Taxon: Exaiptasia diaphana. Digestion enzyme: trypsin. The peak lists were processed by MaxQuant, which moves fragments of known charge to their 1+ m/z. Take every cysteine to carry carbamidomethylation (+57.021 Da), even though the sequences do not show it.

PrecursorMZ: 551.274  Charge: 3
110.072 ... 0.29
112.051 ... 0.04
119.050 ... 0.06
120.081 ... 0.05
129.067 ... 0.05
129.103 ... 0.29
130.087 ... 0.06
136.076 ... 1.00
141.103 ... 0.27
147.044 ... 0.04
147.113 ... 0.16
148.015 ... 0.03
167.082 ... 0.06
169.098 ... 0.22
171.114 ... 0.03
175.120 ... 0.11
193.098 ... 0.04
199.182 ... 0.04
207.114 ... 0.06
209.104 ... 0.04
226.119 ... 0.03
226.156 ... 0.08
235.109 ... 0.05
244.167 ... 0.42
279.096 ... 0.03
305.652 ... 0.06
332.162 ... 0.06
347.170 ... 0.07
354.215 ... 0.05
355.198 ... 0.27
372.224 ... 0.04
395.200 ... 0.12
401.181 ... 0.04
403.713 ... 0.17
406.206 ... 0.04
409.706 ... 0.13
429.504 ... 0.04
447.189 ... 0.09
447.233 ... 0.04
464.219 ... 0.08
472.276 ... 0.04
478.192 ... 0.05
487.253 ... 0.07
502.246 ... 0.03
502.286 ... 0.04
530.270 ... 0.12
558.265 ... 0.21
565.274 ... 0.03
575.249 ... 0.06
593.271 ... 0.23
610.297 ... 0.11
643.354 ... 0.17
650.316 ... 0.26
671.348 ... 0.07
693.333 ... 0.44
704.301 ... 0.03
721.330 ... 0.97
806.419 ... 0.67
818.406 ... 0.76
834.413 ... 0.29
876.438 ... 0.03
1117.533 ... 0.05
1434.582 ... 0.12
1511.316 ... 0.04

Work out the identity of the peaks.
147.113 y1 +K
244.167 y2 +P
372.224 y3 +Q
487.253 y4 +D
650.316 y5 +Y
818.406 y7 +PA
409.706 y7 2+
593.271 b5
721.330 b6 +Q
834.413 b7 +L
129.103 y1-H2O
130.087 y1-NH3
226.156 y2-H2O
354.215 y3-H2O
355.198 y3-NH3
704.301 b6-NH3
193.098 a2
565.274 a5
693.333 a6
806.419 a7
141.103 internal PA-CO
169.098 internal PA
207.114 internal AY-CO
226.119 internal QP
235.109 internal AY
279.096 internal YD
332.162 internal PAY
447.189 internal PAYD
478.192 internal AYDQ
575.249 internal PAYDQ
136.076 imm Y

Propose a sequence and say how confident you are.
1. YGSREQLPAYDQPK (firm)

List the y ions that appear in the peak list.
y1, y2, y3, y4, y5 and y7.

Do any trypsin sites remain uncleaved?
1 skipped, after R4.

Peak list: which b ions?
b5, b6 and b7.

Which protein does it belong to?
G-protein coupled receptors family 1 profile domain-containing protein (A0A913X7H3), residues 434 to 447.